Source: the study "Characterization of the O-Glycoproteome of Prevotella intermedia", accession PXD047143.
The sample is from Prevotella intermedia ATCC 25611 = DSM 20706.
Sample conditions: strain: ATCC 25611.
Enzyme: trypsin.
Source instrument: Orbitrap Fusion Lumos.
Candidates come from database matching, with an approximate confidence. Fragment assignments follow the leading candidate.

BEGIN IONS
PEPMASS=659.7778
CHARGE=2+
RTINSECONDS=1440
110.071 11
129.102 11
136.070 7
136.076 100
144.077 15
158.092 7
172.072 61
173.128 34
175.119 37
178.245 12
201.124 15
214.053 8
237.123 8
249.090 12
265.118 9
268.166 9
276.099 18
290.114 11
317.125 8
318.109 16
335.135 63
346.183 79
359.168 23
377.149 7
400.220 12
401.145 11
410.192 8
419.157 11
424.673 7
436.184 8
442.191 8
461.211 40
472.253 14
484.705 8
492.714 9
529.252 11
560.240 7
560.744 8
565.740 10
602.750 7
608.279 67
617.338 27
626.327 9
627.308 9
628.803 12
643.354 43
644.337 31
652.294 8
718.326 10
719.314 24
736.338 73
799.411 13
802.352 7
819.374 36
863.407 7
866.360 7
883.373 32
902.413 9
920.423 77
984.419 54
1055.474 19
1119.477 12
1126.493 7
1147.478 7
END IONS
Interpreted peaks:
175.119 → y1 +R
346.183 → y3 +GN
461.211 → y4 +D
608.279 → y5 +F
736.338 → y6 +Q
883.373 → y7 +M[Oxidation]
442.191 → y7(2+)
984.419 → y8 +T
492.714 → y8(2+)
1147.478 → y9 +Y
602.750 → y10(2+) +G
172.072 → b2 +NG
335.135 → b3 +Y
436.184 → b4 +T
158.092 → y1-17
718.326 → y6-18
719.314 → y6-17
819.374 → y7-64
410.192 → y7-64(2+)
920.423 → y8-64
317.125 → b3-18
318.109 → b3-17
419.157 → b4-17
144.077 → a2
237.123 → int. YT-28
249.090 → int. TM[Oxidation]
265.118 → int. YT
276.099 → int. M[Oxidation]Q
377.149 → int. TM[Oxidation]Q
136.076 → imm. Y
Peptide: NGYTM[Oxidation]QFDGNR
Match confidence: confident
Modified residues: oxidation on M5; Calculated monoisotopic mass: 1317.5408 Da; Precursor error: +0.2 ppm; Intensity explained: 67%; Bond coverage: 9 of 10; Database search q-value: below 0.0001; Measured neutral mass: 1317.541 Da